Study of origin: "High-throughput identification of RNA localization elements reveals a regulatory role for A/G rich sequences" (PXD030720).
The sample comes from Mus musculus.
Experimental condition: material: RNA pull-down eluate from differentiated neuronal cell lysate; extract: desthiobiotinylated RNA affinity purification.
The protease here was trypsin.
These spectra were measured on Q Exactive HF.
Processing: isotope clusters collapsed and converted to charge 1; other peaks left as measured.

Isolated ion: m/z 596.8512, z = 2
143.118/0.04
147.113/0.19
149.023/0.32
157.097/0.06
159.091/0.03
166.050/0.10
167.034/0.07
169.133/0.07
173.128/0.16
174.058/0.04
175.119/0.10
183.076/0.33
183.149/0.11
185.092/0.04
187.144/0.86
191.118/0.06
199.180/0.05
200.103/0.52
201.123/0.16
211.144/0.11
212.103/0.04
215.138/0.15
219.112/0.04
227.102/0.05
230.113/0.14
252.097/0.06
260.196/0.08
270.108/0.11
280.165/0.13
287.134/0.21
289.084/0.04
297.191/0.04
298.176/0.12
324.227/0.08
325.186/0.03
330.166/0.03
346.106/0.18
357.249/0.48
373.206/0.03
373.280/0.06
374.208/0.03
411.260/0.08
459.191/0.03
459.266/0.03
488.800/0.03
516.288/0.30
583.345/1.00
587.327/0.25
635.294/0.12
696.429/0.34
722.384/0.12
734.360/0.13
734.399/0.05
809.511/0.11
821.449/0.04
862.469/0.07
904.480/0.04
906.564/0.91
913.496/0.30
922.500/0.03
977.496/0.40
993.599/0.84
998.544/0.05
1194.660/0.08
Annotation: 147.113 y1+ | 157.097 internal SP-CO | 183.076 b2-NH3+ | 183.149 internal PL-CO | 185.092 internal SP | 200.103 b2+ | 211.144 internal PL | 227.102 internal PE | 260.196 y2+ | 270.108 b3-NH3+ | 280.165 internal SPL-H2O | 287.134 b3+ | 298.176 internal SPL | 324.227 internal PLL | 357.249 y3+ | 411.260 internal SPLL | 583.345 y5+ | 696.429 y6+ | 809.511 y7+ | 906.564 y8+ | 993.599 y9+
Peptide call: AQSPLLPEPLK
How sure: 0.99
Other possibilities: none found
Calculated mass: 1191.6863 Da
Bonds covered: 8 of 10
From protein: Microtubule-associated protein 6 (Map6, Q7TSJ2)
Location: 685-695
Species: Mus musculus
Neutral mass: 1191.688 Da
Order taken from the database: A1-Q2, P7-E8